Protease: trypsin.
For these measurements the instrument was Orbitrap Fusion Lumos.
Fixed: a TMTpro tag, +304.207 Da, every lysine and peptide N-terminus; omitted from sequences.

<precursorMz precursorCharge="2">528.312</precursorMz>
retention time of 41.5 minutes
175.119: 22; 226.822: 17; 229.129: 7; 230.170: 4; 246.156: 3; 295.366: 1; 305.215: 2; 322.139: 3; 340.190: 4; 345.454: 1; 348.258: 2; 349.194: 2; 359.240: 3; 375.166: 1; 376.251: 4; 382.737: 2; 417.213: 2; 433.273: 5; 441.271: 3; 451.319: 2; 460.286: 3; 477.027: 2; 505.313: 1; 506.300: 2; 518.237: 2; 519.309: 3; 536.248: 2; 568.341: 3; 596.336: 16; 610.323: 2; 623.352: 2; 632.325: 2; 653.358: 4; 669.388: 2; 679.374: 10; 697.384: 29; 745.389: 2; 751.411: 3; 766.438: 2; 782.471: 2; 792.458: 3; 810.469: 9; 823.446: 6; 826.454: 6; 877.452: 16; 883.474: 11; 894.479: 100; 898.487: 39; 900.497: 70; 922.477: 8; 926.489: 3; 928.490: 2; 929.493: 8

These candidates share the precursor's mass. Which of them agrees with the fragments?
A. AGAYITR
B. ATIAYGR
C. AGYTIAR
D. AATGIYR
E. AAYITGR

AGYTIAR (C).

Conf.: confident
Peak assignments: y1 +R at 175.119, y2 +A at 246.156, y3 +I at 359.240, y4 +T at 460.286, y5 +Y at 623.352, b1 +A at 376.251, b2 +G at 433.273, b3 +Y at 596.336, b4 +T at 697.384, b5 +I at 810.469, y2-17 at 229.129, b4-18 at 679.374, b5-18 at 792.458, a1 at 348.258, a3 at 568.341, a4 at 669.388, a5 at 782.471, prec-18^2+ at 519.309, internal GYT at 322.139, tag ion at 305.215